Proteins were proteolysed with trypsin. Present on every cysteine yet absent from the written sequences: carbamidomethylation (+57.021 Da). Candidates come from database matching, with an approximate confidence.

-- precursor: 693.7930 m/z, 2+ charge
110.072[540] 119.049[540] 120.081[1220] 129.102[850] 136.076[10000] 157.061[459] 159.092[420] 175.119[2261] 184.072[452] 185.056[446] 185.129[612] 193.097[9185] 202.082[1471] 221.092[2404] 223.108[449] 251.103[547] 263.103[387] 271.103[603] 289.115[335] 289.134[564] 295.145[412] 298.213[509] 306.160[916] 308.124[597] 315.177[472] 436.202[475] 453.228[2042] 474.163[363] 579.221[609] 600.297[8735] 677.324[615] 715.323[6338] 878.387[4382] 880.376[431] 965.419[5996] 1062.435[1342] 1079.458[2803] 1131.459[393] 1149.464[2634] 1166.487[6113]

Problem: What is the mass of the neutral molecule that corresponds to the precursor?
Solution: In daltons, 1385.571, from (m/z − 1.00728) × 2.

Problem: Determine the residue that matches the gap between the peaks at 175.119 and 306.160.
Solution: Difference 131.041, in line with methionine (M) (residue mass 131.040).

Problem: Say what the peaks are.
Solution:
175.119,y1
306.160,y2
453.228,y3
600.297,y4
715.323,y5
878.387,y6
965.419,y7
1079.458,y8
1166.487,y9
221.092,b2
308.124,b3
289.134,y2-NH3
436.202,y3-NH3
1062.435,y8-NH3
1149.464,y9-NH3
193.097,a2
184.072,SN-H2O internal
202.082,SN internal
223.108,YS-CO internal
251.103,YS internal
263.103,DF internal
271.103,SNS-H2O internal
289.115,SNS internal
295.145,FF internal
120.081,immonium F
136.076,immonium Y

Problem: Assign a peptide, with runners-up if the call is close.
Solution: GYSNSYDFFMR (99%)